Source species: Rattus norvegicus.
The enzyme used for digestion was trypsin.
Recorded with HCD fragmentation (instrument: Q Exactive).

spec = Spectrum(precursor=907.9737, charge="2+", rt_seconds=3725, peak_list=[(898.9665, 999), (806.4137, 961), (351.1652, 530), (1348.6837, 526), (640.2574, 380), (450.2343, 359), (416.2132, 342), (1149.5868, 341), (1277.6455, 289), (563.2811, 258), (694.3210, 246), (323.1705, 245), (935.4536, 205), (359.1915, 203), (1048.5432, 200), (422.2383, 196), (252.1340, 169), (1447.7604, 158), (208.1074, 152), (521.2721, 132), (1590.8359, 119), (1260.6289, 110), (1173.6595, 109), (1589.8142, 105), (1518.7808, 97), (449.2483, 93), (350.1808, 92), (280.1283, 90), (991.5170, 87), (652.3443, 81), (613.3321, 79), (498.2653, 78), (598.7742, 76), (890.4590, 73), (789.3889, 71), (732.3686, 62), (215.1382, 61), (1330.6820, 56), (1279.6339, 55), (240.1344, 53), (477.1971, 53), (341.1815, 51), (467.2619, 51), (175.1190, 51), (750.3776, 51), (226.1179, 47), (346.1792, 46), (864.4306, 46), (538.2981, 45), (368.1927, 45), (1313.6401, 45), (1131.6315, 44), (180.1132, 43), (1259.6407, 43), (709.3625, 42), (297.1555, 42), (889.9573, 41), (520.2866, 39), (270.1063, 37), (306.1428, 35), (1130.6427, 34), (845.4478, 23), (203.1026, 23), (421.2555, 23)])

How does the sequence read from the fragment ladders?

Charge 2+ and m/z 907.9737 put the neutral mass of the precursor at 1813.933 Da.

Start at 19.018 (water plus a proton) and follow the y series from the C-terminus:
y1 175.1190: +156.1012 = R
y? 498.2653: +323.1463 = tentatively H + W, order unknown
y? 652.3443: +154.0790 = tentatively G + P, order unknown
y? 709.3625: +57.0182 = G
y? 806.4137: +97.0512 = P
y? 935.4536: +129.0399 = E
y? 1048.5432: +113.0896 = L/I
y? 1149.5868: +101.0436 = T
y? 1277.6455: +128.0587 = Q
y? 1348.6837: +71.0382 = A
y? 1447.7604: +99.0767 = V
y? 1518.7808: +71.0204 = A
y? 1589.8142: +71.0334 = A
From the last y ion to the intact peptide (MH+): 225.13 = tentatively P + Q, order unknown

The b series is read from the N-terminus and starts from a proton (1.007):
b2 226.1179: +225.1106 = tentatively P + Q, order unknown
b3 297.1555: +71.0376 = A
b4 368.1927: +71.0372 = A
b5 467.2619: +99.0692 = V
b6 538.2981: +71.0362 = A

From these steps alone: [gap 225.1106]AAVAQTLEPG[gap 154.0790][gap 323.1463]R. I and L are not distinguished.

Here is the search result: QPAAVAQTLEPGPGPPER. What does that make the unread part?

QP weighs 225.111, for the gap of 225.1106.
PG weighs 154.074, for the gap of 154.0790.
PPE weighs 323.148, for the gap of 323.1463.
Calculated mass 1813.932 Da; observed 1813.933 Da.

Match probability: 0.99
Annotated peaks:
mz,ion
898.9665,prec-H2O^2+
806.4137,y8
351.1652,b4-NH3
1348.6837,y13
450.2343,b5-NH3
1149.5868,y11
1277.6455,y12
935.4536,y9
1048.5432,y10
252.1340,internal PGP
1447.7604,y14
208.1074,b2-H2O
521.2721,b6-NH3
1260.6289,y12-NH3
1589.8142,y16
1518.7808,y15
449.2483,b5-H2O
350.1808,b4-H2O
280.1283,b3-NH3
991.5170,b10-H2O
652.3443,y6
498.2653,y4
789.3889,y8-NH3
215.1382,internal TL
1330.6820,y13-H2O
240.1344,internal PAA
467.2619,b5
175.1190,y1
750.3776,b8-NH3
226.1179,b2
538.2981,b6
368.1927,b4
1259.6407,y12-H2O
709.3625,y7
297.1555,b3
520.2866,b6-H2O